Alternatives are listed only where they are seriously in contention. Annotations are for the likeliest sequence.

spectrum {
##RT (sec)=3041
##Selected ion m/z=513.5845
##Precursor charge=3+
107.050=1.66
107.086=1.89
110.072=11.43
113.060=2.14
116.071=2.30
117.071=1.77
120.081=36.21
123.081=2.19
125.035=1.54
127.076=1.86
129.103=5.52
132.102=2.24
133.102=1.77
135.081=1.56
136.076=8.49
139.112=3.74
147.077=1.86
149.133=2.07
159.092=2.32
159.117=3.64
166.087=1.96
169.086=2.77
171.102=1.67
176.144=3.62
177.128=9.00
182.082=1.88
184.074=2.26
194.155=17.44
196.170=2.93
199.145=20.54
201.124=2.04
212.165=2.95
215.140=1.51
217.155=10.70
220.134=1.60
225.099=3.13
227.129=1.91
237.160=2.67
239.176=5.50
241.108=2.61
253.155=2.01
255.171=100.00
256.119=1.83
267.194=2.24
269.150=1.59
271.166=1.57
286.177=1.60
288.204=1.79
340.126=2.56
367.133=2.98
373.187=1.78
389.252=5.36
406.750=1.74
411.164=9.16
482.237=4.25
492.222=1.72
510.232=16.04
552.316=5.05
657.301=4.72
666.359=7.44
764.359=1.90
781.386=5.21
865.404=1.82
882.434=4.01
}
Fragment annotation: 132.102 -> y(1) +L | 288.204 -> y(2) +R | 389.252 -> y(3) +T | 552.316 -> y(4) +Y | 666.359 -> y(5) +N | 781.386 -> y(6) +D | 882.434 -> y(7) +T | 225.099 -> b(2) +HS | 340.126 -> b(3) +D | 411.164 -> b(4) +A | 510.232 -> b(5) +V | 657.301 -> b(6) +F | 764.359 -> y(6)-NH3 | 865.404 -> y(7)-NH3 | 492.222 -> b(5)-H2O | 482.237 -> a(5) | 110.072 -> H immonium | 120.081 -> F immonium | 136.076 -> Y immonium
Top candidate: HSDAVFTDNYTRL (prob. 0.99)
Modifications: none
Precursor error: +10.1 ppm
Explained intensity: 35%
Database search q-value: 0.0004
Precursor neutral mass: 1537.732 Da
Order not fixed by the main ion series: H1-S2

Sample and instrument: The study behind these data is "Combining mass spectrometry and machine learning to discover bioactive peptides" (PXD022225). The biological material was derived from Mus musculus. Sample conditions: material: brain; strain: C57BL/KS; genotype: Lepr db/+; health: lean control; time: age 15 weeks. There was no protease digestion in this experiment. For these spectra the fragmentation method was HCD.